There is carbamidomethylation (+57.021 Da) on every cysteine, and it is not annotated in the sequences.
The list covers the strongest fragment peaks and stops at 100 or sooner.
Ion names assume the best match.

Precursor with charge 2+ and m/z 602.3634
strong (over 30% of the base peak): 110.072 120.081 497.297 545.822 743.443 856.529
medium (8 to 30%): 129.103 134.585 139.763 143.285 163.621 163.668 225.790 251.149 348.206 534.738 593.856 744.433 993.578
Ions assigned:
y7+: 743.443
y8+ +L: 856.529
y9+ +H: 993.578
y9++: 497.297
y10++ +P: 545.822
b3+ +LPH: 348.206
p-NH3++: 593.856
int HL: 251.149
immonium H: 110.072
Top hit: LPHLEAVVIGR, 90%
Mods: none
Error: -1.1 ppm
Matched intensity: 70%
Bonds covered: 4 of 10
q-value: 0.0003
Protein match: Aprataxin (APTX, Q7Z2E3)
Species: Homo sapiens
Precursor neutral mass: 1202.712 Da

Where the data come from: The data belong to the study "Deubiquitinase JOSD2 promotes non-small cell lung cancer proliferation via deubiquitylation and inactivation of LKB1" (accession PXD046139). Species: Homo sapiens. The sample: material: cell lysate affinity pull-down. Protein cleavage by trypsin. Spectra were recorded on Q Exactive Plus using HCD fragmentation.